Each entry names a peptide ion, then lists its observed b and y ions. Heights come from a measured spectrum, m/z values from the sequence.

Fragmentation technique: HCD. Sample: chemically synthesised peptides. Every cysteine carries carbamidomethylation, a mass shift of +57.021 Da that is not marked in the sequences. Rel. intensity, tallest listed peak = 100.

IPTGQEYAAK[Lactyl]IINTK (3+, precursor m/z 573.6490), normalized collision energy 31
(147.113,61) y1
(211.144,14) b2
(248.160,30) y2
(312.192,8) b3
(362.203,83) y3
(369.213,3) b4
(394.747,12) y6^2
(430.266,30) y7^2
(465.785,4) y8^2
(475.287,80) y4
(588.372,100) y5
(626.314,78) b6
(679.372,1) b12^2
(704.378,11) y12^2
(788.488,44) y6
(789.378,20) b7
(859.525,48) y7
(860.415,52) b8
(930.562,31) y8
(931.452,20) b9
(1093.625,3) y9
(1131.568,13) b10
(1244.652,2) b11

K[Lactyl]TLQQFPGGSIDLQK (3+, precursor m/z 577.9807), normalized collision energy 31
(147.113,69) y1
(275.171,28) y2
(302.171,27) b2
(352.203,2) y6^2
(388.255,21) y3
(409.224,1) y8^2
(409.724,4) b6^2
(415.255,36) b3
(457.751,74) y9^2
(458.250,46) b7^2
(503.282,25) y4
(543.314,42) b4
(616.366,20) y5
(671.372,48) b5
(760.420,25) y7
(817.441,79) y8
(818.441,30) b6
(914.494,100) y9
(915.493,32) b7
(1116.568,3) b10
(1229.652,4) b11

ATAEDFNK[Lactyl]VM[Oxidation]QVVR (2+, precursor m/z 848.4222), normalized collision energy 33
(173.092,25) b2
(175.119,100) y1
(244.129,66) b3
(274.187,54) y2
(373.172,30) b4
(488.199,100) b5
(949.426,83) b8

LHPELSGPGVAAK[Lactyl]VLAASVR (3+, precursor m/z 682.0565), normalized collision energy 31
(175.119,58) y1
(239.126,2) b4^2
(251.150,40) b2
(252.150,7) y5^2
(274.187,20) y2
(308.692,3) y6^2
(358.227,4) y7^2
(361.219,25) y3
(432.257,50) y4
(444.732,15) b9^2
(458.285,12) y8^2
(477.246,1) b4
(494.267,11) b10^2
(503.294,84) y5
(529.785,8) b11^2
(565.304,2) b12^2
(590.330,12) b5
(616.378,88) y6
(665.362,14) b13^2
(677.362,8) b6
(714.896,2) b14^2
(715.446,100) y7
(734.383,33) b7
(806.956,3) b16^2
(885.991,2) b18^2
(888.457,44) b9
(915.562,39) y8
(986.599,54) y9
(987.526,16) b10
(1057.636,28) y10
(1058.563,32) b11
(1129.600,16) b12
(1310.779,5) y13
(1329.716,8) b13
(1367.801,1) y14
(1428.785,5) b14

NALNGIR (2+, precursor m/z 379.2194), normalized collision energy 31
(175.119,23) y1
(186.087,43) b2
(230.137,1) y4^2
(286.679,8) y5^2
(288.203,1) y2
(299.171,10) b3
(322.198,2) y6^2
(345.224,25) y3
(413.214,2) b4
(459.267,100) y4
(470.236,6) b5
(572.352,61) y5
(583.320,5) b6
(643.389,49) y6